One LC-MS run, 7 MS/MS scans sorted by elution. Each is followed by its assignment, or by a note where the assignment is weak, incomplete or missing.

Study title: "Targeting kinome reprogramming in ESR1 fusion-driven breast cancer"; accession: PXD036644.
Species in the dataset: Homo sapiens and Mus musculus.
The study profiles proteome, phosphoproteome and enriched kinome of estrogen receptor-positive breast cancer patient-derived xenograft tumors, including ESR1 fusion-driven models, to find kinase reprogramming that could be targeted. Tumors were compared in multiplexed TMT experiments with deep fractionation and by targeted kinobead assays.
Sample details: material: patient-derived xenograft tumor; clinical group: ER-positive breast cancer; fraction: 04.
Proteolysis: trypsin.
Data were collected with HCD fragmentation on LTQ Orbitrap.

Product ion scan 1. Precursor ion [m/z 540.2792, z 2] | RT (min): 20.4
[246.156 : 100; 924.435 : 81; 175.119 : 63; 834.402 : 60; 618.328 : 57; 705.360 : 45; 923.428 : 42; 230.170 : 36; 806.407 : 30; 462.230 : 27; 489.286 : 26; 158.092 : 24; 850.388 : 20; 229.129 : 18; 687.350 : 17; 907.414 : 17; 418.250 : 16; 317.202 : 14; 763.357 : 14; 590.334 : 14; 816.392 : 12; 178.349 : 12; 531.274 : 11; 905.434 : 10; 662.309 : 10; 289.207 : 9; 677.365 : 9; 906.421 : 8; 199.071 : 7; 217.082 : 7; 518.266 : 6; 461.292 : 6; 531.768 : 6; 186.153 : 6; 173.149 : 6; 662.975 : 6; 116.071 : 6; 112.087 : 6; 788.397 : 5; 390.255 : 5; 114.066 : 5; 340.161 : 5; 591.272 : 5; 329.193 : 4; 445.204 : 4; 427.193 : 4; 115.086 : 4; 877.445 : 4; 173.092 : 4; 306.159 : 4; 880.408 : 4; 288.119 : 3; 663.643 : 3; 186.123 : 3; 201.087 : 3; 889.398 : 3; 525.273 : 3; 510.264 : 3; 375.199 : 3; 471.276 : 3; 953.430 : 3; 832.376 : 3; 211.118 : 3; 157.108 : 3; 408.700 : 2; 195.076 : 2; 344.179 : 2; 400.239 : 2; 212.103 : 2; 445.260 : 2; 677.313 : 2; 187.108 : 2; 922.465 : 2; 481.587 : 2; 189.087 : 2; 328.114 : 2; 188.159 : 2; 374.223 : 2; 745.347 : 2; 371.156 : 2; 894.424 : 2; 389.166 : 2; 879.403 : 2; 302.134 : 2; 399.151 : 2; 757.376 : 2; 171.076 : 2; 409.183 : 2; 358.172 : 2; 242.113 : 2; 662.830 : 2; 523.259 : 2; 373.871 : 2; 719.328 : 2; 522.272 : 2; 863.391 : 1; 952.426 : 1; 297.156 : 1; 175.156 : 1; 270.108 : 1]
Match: (tmt)-STASEEAR
Confidence in the match: unlikely
Other contenders: (tmt)-TSAESEAR [unlikely]
Peak assignments under the best match: 246.156 is y2; 175.119 is y1; 834.402 is b6; 705.360 is b5; 230.170 is tag ion; 806.407 is a6; 489.286 is b3; 158.092 is y1-NH3; 229.129 is y2-NH3; 687.350 is b5-H2O; 418.250 is b2; 317.202 is b1; 763.357 is y7; 816.392 is b6-H2O; 531.274 is precursor-H2O^2+; 905.434 is b7; 662.309 is y6; 289.207 is a1; 677.365 is a5; 199.071 is internal SE-H2O; 217.082 is internal SE; 461.292 is a3; 531.768 is precursor-NH3^2+; 112.087 is R-NH3 immonium; 390.255 is a2; 591.272 is y5; 877.445 is a7; 173.092 is internal TA; 288.119 is internal ASE; 201.087 is internal EA; 375.199 is y3; 471.276 is b3-H2O; 157.108 is y1-H2O; 400.239 is b2-H2O; 189.087 is internal SE-CO; 745.347 is y7-H2O; 389.166 is internal TASE; 358.172 is y3-NH3; 270.108 is internal ASE-H2O

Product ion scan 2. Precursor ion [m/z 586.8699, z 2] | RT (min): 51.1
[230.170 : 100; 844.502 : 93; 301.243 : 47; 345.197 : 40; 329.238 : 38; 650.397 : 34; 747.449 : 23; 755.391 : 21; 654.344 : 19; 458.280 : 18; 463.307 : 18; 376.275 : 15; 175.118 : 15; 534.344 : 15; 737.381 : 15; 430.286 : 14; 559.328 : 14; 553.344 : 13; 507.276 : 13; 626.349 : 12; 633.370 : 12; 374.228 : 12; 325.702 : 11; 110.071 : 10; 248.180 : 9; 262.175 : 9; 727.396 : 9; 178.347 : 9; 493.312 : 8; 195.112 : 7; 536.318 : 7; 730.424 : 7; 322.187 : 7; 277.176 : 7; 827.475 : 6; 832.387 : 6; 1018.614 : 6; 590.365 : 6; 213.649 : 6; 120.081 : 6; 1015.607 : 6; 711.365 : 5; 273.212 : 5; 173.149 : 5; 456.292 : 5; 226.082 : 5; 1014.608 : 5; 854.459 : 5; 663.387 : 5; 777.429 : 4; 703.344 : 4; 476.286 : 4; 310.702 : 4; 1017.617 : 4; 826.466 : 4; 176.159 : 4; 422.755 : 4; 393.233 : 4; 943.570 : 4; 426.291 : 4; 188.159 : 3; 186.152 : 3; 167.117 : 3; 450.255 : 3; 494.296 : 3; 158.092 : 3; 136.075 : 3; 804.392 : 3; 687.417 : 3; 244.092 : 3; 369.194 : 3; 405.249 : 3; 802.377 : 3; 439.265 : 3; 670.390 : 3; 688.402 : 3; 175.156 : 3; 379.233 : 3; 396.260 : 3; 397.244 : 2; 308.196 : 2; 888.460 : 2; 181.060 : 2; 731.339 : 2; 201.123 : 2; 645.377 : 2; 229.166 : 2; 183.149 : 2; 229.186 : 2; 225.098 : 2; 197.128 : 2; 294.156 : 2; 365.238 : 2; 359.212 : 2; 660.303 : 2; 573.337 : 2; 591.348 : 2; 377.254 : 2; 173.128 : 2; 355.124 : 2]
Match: no peptide assigned

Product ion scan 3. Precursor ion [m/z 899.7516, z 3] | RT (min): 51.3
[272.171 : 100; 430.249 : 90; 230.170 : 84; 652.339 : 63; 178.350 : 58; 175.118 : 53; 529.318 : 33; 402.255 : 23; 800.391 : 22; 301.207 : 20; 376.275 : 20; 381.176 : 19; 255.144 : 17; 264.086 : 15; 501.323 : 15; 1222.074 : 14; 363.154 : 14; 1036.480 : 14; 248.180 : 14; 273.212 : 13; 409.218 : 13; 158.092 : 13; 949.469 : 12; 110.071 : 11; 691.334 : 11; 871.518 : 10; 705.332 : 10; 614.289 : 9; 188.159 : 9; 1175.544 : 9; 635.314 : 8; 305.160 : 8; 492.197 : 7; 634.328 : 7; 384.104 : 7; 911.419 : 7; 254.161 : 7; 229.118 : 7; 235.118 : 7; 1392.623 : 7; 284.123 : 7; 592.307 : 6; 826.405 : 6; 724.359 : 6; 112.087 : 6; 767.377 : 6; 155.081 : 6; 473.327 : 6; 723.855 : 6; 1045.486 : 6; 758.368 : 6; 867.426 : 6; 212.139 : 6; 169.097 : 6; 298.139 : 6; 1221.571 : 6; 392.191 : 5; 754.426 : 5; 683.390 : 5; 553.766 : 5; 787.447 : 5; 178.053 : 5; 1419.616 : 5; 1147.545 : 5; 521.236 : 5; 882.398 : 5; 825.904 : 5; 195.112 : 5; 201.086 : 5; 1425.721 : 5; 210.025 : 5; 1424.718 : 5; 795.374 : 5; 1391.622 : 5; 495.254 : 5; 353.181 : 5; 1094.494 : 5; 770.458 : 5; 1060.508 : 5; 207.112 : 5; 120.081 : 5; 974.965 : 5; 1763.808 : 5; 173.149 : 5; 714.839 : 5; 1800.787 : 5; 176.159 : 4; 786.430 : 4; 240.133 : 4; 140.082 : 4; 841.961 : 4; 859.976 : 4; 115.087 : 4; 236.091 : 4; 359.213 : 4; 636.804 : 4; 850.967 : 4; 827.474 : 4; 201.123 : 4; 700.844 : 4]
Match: unidentified

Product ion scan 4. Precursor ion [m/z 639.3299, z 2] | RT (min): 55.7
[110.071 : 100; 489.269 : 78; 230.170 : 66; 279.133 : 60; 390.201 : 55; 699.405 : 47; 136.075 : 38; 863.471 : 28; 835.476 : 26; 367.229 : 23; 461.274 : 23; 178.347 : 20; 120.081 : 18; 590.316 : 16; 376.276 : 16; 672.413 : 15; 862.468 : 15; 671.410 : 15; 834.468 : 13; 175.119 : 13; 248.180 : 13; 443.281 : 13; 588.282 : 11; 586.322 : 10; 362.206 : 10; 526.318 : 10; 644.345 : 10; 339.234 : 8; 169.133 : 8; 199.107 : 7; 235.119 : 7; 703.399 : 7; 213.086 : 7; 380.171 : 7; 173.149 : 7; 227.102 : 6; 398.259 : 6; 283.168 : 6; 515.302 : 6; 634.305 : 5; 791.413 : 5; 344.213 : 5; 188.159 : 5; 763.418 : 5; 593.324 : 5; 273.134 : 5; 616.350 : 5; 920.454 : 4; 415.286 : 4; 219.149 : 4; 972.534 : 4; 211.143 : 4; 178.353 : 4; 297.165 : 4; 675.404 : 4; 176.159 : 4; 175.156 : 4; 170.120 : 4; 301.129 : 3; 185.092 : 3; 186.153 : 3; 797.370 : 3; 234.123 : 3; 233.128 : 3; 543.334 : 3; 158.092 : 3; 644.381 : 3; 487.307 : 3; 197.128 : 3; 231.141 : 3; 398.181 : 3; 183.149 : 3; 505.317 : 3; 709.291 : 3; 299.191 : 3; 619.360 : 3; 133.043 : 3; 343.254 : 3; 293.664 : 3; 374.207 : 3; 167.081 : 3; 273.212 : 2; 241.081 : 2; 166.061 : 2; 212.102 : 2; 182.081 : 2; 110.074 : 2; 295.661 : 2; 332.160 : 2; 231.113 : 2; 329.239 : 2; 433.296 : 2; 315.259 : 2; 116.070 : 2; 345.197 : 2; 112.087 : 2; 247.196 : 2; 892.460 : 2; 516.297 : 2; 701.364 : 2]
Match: not identified

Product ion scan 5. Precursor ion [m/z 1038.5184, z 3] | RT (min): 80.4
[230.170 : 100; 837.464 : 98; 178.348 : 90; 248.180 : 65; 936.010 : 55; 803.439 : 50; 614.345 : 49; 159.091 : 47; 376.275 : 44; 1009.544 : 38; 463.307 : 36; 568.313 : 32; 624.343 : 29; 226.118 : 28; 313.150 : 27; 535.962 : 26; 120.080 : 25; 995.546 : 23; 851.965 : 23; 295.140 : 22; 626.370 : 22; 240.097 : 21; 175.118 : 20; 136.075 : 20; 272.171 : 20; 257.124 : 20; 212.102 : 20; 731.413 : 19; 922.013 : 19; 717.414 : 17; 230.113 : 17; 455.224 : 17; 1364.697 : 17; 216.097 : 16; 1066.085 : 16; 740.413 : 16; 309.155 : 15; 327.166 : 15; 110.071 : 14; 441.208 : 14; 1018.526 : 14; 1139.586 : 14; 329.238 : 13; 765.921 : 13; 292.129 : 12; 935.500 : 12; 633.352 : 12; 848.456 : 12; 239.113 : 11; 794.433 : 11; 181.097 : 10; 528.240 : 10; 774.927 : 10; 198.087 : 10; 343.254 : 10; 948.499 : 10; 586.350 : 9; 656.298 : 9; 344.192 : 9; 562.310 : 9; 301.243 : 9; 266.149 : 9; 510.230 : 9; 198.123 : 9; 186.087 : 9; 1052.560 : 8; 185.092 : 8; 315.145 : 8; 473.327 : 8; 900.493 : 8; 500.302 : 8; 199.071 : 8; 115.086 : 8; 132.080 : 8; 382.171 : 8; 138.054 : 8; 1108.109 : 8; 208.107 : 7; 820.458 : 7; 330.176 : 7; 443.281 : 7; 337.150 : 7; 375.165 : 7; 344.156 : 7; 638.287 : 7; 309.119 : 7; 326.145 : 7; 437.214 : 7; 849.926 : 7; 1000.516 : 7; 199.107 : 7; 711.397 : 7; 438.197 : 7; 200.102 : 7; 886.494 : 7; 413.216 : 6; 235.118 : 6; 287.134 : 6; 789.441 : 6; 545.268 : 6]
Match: no peptide assigned

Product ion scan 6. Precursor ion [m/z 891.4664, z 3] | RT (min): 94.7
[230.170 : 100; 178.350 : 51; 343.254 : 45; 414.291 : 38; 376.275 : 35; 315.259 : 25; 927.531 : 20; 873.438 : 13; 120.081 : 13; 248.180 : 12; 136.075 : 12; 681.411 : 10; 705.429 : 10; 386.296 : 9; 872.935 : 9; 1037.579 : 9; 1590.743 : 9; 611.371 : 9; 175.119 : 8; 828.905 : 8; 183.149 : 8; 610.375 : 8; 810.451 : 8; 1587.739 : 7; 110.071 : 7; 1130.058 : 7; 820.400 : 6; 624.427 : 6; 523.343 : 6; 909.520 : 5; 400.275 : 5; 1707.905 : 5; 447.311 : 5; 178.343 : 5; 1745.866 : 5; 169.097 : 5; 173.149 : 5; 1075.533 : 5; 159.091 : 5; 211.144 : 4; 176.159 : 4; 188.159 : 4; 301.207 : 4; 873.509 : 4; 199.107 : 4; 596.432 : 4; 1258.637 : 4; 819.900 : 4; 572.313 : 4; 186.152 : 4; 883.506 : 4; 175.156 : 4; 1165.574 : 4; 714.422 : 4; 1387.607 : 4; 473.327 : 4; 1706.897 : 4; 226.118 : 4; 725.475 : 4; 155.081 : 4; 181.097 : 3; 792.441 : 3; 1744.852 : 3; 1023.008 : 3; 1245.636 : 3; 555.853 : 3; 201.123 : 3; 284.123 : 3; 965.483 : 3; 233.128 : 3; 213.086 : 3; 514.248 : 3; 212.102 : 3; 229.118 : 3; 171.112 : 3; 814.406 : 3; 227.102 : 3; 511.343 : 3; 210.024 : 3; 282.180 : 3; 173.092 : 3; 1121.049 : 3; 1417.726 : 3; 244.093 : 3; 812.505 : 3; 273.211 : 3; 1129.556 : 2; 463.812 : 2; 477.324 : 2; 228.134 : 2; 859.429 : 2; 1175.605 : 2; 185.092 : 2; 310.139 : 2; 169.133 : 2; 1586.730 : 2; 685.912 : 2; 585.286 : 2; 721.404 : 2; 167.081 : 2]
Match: none found

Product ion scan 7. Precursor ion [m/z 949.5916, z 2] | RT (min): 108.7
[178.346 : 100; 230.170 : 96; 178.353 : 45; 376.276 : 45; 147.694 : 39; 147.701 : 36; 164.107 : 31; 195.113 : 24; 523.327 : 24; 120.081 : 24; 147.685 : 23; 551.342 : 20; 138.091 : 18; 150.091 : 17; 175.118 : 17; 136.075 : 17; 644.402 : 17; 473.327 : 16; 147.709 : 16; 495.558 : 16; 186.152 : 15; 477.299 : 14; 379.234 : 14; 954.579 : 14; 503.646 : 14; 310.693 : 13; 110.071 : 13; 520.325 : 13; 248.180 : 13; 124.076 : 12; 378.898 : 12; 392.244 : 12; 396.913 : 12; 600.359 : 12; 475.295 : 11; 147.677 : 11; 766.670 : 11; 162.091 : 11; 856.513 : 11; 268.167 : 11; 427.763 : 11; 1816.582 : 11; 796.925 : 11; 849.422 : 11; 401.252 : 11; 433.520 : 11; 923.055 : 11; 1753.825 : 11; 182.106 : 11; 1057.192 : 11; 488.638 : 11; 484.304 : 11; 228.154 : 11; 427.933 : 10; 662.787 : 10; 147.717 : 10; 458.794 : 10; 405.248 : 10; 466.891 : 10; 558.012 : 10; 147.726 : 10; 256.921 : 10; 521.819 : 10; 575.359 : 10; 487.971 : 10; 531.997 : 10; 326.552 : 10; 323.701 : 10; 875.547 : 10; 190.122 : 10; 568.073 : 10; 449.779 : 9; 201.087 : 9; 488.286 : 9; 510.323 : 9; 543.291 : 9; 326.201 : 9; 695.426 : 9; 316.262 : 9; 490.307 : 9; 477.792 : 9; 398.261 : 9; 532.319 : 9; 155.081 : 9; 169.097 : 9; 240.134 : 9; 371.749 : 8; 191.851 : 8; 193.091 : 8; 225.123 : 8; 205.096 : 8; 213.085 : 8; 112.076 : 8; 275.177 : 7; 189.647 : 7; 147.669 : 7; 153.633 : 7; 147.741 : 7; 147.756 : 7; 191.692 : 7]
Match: unassigned